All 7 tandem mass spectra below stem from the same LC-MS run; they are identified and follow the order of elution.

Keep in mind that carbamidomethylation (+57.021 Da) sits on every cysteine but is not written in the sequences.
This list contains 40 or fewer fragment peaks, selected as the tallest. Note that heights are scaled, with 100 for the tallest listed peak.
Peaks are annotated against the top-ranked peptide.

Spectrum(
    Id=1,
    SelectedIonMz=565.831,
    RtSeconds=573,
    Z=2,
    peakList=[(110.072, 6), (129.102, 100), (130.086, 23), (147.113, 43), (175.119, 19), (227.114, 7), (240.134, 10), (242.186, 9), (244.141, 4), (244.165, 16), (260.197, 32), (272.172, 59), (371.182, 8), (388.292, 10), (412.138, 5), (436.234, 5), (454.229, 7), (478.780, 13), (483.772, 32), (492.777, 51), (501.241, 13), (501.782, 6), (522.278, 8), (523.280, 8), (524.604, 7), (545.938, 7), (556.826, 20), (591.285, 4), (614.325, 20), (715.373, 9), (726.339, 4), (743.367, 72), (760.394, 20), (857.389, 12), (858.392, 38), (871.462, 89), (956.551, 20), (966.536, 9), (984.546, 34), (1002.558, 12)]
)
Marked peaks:
mz,ion
147.113,y1
260.197,y2
388.292,y3
244.141,b2
501.241,b4
614.325,b5
743.367,b6
871.462,b7
436.234,b7 2+
984.546,b8
492.777,b8 2+
129.102,y1-H2O
130.086,y1-NH3
242.186,y2-H2O
227.114,b2-NH3
726.339,b6-NH3
966.536,b8-H2O
483.772,b8-H2O 2+
715.373,a6
956.551,a8
556.826,prec-H2O 2+
Plausible peptides: {"SRQELEKLK": "99%"}
Stretches of unproven order: S1-R2, Q3-E4

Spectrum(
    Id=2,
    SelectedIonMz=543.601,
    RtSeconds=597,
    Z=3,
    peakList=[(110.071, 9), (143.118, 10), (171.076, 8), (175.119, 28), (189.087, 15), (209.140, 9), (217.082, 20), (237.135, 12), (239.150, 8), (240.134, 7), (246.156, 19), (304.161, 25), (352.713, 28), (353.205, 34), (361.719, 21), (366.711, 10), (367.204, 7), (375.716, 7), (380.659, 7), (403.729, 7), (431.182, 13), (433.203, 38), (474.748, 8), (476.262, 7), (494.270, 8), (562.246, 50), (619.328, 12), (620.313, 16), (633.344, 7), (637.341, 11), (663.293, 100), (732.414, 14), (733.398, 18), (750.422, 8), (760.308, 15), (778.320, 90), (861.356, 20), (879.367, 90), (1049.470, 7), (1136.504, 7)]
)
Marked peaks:
mz,ion
175.119,y1
304.161,y2
433.203,y3
562.246,y4
663.293,y5
778.320,y6
879.367,y7
1049.470,y9
1136.504,y10
637.341,b6
750.422,b7
375.716,b7 2+
760.308,y6-H2O
380.659,y6-H2O 2+
861.356,y7-H2O
431.182,y7-H2O 2+
239.150,b2-H2O
240.134,b2-NH3
476.262,b4-NH3
619.328,b6-H2O
620.313,b6-NH3
732.414,b7-H2O
733.398,b7-NH3
366.711,b7-H2O 2+
367.204,b7-NH3 2+
474.748,b9-H2O 2+
189.087,TD-CO internal
209.140,HV-CO internal
217.082,TD internal
237.135,HV internal
110.071,imm. H
Plausible peptides: {"QKHVSGITDTEEER": "99%"}
Stretches of unproven order: Q1-V4

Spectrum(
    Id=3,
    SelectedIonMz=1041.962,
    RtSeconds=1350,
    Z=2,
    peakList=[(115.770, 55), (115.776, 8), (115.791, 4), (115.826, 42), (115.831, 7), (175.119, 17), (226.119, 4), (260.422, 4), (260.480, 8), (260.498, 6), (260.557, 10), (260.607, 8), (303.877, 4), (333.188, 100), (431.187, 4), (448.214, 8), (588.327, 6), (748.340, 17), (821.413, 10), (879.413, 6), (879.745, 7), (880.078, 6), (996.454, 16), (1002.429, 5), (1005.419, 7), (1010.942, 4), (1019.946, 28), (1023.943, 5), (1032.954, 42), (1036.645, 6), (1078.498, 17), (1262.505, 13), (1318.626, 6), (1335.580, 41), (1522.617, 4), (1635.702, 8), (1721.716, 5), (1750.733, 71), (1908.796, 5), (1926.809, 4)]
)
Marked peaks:
mz,ion
175.119,y1
333.188,y3
448.214,y4
821.413,y7
1078.498,y9
1335.580,y11
748.340,b7
1005.419,b9
1262.505,b11
1522.617,b13
1635.702,b14
1750.733,b15
1908.796,b17
431.187,y4-NH3
1721.716,y14-NH3
226.119,b3-H2O
1032.954,prec-H2O 2+
Plausible peptides: {"ATATSCRPCPCPYIDASR": "90%"}
Stretches of unproven order: A1-R7, P8-C9, P10-C11, P12-Y13, A16-S17

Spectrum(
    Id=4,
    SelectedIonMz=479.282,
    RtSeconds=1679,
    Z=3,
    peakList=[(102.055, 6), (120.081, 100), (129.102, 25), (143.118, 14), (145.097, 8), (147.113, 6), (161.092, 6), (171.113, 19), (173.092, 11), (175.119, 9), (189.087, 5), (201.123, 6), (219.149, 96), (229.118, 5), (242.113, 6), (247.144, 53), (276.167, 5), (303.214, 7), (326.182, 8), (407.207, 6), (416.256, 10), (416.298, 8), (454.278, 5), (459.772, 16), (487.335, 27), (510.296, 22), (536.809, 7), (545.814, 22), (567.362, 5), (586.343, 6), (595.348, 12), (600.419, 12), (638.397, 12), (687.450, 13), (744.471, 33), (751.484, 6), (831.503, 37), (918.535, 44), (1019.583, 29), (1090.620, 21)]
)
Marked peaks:
mz,ion
147.113,y1
303.214,y2
416.298,y3
487.335,y4
600.419,y5
687.450,y6
744.471,y7
831.503,y8
416.256,y8 2+
918.535,y9
459.772,y9 2+
1019.583,y10
510.296,y10 2+
1090.620,y11
545.814,y11 2+
595.348,y12 2+
247.144,b2
129.102,y1-H2O
536.809,y11-H2O 2+
586.343,y12-H2O 2+
219.149,a2
143.118,VA-CO internal
145.097,AT-CO internal
161.092,TS-CO internal
171.113,VA internal
173.092,AT internal
189.087,TS internal
201.123,SI internal
120.081,imm. F
Plausible peptides: {"VFVATSSGSIAIRK": "99%"}
Stretches of unproven order: V1-F2

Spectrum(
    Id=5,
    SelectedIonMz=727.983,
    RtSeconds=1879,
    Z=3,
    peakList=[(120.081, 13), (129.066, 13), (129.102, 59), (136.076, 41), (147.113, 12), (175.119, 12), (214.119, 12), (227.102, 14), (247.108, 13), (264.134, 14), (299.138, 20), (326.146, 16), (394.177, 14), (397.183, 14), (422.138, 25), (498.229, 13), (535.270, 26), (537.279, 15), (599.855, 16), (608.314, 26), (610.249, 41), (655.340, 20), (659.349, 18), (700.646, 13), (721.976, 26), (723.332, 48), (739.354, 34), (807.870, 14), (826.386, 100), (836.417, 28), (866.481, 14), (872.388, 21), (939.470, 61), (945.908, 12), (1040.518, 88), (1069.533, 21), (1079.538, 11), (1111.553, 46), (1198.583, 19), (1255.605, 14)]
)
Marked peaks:
mz,ion
147.113,y1
394.177,y3
610.249,y5
723.332,y6
836.417,y7
1079.538,y9
807.870,y13 2+
872.388,y14 2+
945.908,y15 2+
129.102,y1-H2O
422.138,b3-NH3
264.134,a2
721.976,prec-H2O 3+
136.076,imm. Y
Plausible peptides: {"QYM[+15.9949]EEENYDKIISECSK": "99%"}
Stretches of unproven order: Q1-Y2, E5-Y8, D9-K10, S13-E14, C15-S16
Likely co-fragmented peptide: AGAGSATLSMAYAGAR [z=2] - b2 129.066, y1 175.119, y5 537.279, y6 608.314, y7 739.354, y8 826.386, y9 939.470, y10 1040.518, y11 1111.553, y12 1198.583, y13 1255.605

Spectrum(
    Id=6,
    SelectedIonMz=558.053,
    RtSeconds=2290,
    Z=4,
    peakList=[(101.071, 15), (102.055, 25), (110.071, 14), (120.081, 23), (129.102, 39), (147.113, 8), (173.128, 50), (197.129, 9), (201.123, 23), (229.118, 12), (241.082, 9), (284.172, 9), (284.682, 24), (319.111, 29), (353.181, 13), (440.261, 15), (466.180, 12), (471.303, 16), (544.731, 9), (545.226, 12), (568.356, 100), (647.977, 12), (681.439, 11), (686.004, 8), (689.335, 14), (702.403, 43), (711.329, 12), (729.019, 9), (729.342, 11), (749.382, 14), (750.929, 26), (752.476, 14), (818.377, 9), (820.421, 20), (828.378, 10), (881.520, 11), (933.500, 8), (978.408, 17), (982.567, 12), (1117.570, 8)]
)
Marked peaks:
mz,ion
147.113,y1
471.303,y4
568.356,y5
284.682,y5 2+
681.439,y6
752.476,y7
881.520,y8
982.567,y9
702.403,y14 2+
750.929,y15 2+
729.342,b6
129.102,y1-H2O
353.181,b3-NH3
711.329,b6-H2O
101.071,a1
102.055,imm. E
Plausible peptides: {"QLQEETPPGGPLTEALPPARK": "90%"}
Stretches of unproven order: Q1-T6, P8-L12, P18-R20

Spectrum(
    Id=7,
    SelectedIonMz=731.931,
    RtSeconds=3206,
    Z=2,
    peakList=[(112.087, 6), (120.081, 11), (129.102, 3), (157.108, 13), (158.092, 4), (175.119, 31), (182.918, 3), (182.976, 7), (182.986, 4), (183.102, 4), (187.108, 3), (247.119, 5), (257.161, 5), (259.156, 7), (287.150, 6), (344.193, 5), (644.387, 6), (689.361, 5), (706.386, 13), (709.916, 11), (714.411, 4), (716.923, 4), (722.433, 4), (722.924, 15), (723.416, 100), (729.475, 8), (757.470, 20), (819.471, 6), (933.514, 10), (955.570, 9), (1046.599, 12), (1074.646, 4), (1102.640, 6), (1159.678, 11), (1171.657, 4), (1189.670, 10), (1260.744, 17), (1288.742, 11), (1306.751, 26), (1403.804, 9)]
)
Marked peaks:
mz,ion
175.119,y1
706.386,y6
819.471,y7
933.514,y8
1046.599,y9
1159.678,y10
1306.751,y11
644.387,b5
757.470,b6
955.570,b8
1102.640,b9
1189.670,b10
1288.742,b11
157.108,y1-H2O
158.092,y1-NH3
257.161,y2-NH3
344.193,y3-NH3
689.361,y6-NH3
287.150,b2-NH3
1171.657,b10-H2O
729.475,a6
1074.646,a9
1260.744,a11
722.924,prec-H2O 2+
723.416,prec-NH3 2+
187.108,SV internal
112.087,imm. R-NH3
120.081,imm. F
Plausible peptides: {"RFILNLPTFSVR": "99%"}
Stretches of unproven order: P7-T8

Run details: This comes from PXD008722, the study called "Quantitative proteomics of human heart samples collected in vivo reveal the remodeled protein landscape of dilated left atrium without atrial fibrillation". Taxon: Homo sapiens. The sample: material: right atrium biopsy; clinical group: mitral valve regurgitation; fraction: 7. The proteins had been digested by trypsin. The instrument in this experiment was Q Exactive; ions were fragmented by HCD.